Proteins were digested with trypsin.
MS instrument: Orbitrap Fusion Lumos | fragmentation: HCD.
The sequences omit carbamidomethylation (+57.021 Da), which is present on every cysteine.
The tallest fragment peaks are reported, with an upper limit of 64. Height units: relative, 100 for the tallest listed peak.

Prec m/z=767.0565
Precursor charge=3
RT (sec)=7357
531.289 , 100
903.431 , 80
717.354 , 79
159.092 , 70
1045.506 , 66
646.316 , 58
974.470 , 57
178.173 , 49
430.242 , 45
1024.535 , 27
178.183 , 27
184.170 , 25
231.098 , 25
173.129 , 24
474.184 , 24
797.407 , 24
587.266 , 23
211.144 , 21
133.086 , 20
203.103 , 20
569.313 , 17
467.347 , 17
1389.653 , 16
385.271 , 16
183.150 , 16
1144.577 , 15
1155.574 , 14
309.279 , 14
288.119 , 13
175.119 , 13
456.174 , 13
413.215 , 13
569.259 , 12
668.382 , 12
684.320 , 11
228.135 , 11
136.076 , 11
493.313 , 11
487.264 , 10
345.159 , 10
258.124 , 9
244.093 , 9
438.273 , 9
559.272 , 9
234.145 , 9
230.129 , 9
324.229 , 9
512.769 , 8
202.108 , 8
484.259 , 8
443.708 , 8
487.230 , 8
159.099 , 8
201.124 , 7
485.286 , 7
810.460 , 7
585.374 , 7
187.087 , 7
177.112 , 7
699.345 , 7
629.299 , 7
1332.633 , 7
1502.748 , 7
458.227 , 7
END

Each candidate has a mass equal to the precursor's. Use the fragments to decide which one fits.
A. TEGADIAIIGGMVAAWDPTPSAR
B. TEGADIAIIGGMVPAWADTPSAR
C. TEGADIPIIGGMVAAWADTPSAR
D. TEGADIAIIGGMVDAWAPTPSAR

Choice C (TEGADIPIIGGMVAAWADTPSAR). b and y ions matched in the spectrum: 7 for A, 11 for B, 20 for C and 7 for D.

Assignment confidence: 0.99
Fragment assignments:
175.119,y1
430.242,y4
531.289,y5
646.316,y6
717.354,y7
903.431,y8
974.470,y9
1045.506,y10
1144.577,y11
1332.633,y13
1389.653,y14
1502.748,y15
231.098,b2
288.119,b3
474.184,b5
587.266,b6
684.320,b7
797.407,b8
1024.535,b11
1155.574,b12
413.215,y4-NH3
699.345,y7-H2O
443.708,y8-NH3++
456.174,b5-H2O
569.259,b6-H2O
203.103,a2
559.272,a6
183.150,internal IP-CO
211.144,internal IP
228.135,internal IGG
230.129,internal AW-CO
244.093,internal GAD
258.124,internal AW
324.229,internal IPI
345.159,internal GGMV
438.273,internal PIIGG
569.313,internal PIIGGM
159.092,Imm-W